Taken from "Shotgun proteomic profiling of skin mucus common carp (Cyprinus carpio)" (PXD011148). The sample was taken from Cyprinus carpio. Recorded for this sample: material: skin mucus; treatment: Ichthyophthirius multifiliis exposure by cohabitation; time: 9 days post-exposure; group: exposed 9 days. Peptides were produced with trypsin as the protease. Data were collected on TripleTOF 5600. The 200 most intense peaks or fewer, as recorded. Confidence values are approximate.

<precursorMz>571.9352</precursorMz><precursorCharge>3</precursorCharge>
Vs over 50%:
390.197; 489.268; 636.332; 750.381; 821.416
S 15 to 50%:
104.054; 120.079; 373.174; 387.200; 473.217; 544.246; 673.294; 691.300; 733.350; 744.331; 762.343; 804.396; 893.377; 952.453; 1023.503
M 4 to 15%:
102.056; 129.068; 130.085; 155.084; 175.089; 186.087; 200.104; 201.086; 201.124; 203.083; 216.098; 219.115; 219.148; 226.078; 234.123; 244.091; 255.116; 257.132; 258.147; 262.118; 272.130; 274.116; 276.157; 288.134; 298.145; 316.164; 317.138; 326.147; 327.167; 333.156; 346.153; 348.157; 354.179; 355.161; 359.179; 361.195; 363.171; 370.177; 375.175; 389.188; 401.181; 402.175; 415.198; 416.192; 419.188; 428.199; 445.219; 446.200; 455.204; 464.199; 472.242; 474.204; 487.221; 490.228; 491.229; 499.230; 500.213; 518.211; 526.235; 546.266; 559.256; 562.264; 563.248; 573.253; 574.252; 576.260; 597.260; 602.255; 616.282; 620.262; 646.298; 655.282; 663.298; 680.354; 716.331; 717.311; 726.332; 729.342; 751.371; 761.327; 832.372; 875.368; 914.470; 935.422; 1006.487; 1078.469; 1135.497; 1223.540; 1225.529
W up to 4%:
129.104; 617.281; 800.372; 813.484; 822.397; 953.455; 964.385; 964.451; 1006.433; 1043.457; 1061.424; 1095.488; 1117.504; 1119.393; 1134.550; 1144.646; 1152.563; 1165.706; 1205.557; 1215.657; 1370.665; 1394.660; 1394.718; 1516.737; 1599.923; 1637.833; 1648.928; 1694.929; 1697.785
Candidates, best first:
  AGAGSFAEAMANFVNEK, probability 99%
Monoisotopic mass: 1712.7828 Da; Mass error: +0.6 ppm; Share of listed intensity explained: 63%; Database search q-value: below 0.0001; Measured neutral mass: 1712.784 Da; Order not shown by the fragments: A1-G2, E16-K17
Ions assigned:
821.416 y7
750.381 y6
390.197 y3
489.268 y4
636.332 y5
762.343 b9
952.453 y8
744.331 b9-H2O
373.174 y3-NH3
120.079 imm F
804.396 y7-NH3
104.054 imm M
733.350 y6-NH3
1023.503 y9
691.300 b8
673.294 b8-H2O
473.217 b6-H2O
544.246 b7-H2O
893.377 b10
262.118 internal NF
935.422 y8-NH3
562.264 b7
333.156 internal ANF
258.147 y2-H2O
491.229 b6
490.228 internal FVNE
472.242 y4-NH3
875.368 b10-H2O
234.123 internal NF-CO
348.157 internal FAE
276.157 y2
201.086 internal AE
129.068 b2
326.147 b5-H2O
186.087 internal AN
1078.469 b12
729.342 y13^2+
1225.529 b13
130.085 y1-NH3
1006.487 y9-NH3
102.056 imm E
1135.497 y10-NH3
200.104 b3
219.115 internal FA
464.199 internal MANF
216.098 internal AGS
129.104 y1-H2O
1061.424 b12-NH3
953.455 y8 13C
1370.665 y12
1205.557 y11-H2O
1134.550 y10-H2O